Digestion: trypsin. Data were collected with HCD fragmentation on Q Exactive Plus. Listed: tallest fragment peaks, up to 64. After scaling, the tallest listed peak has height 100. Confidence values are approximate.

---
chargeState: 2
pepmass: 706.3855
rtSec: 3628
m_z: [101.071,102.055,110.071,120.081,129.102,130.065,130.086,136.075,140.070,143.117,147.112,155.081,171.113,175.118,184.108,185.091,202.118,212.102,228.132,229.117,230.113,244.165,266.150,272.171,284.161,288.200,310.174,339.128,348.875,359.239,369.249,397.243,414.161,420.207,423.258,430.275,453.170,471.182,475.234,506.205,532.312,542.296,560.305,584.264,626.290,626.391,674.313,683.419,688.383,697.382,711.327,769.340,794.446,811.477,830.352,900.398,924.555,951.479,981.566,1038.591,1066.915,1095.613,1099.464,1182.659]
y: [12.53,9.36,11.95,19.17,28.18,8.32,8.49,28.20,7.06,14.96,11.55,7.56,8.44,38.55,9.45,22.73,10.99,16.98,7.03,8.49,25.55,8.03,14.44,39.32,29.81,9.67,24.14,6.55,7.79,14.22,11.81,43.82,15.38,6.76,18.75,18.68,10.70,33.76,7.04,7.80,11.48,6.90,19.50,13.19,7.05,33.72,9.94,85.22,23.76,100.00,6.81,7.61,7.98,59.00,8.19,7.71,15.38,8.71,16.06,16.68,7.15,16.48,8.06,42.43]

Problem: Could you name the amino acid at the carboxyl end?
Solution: Arginine (R)

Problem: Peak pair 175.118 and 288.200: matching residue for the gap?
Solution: The spacing comes out at 113.082. That corresponds to leucine or isoleucine (L/I), residue mass 113.084.

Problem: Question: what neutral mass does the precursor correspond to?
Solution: Multiplying (m/z − 1.00728) by 2 gives a neutral mass of 1410.756 Da.

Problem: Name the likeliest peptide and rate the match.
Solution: QTSGGGLQGPVAALR
Match probability: 99%

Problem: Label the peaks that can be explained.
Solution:
a1 101.071
int(GL-CO) 143.117
int(GP) 155.081
int(GL) 171.113
y1 175.118
a2 202.118
b2-H2O 212.102
int(GGL) 228.132
b2 230.113
y2 288.200
y3 359.239
b5-NH3 414.161
y4 430.275
b6-NH3 471.182
b7-NH3 584.264
y6 626.391
y7 683.419
prec-H2O++ 697.382
b8-H2O 711.327
b9-NH3 769.340
y8-NH3 794.446
y8 811.477
y9 924.555
y10 981.566
y11 1038.591
y12 1095.613
y13 1182.659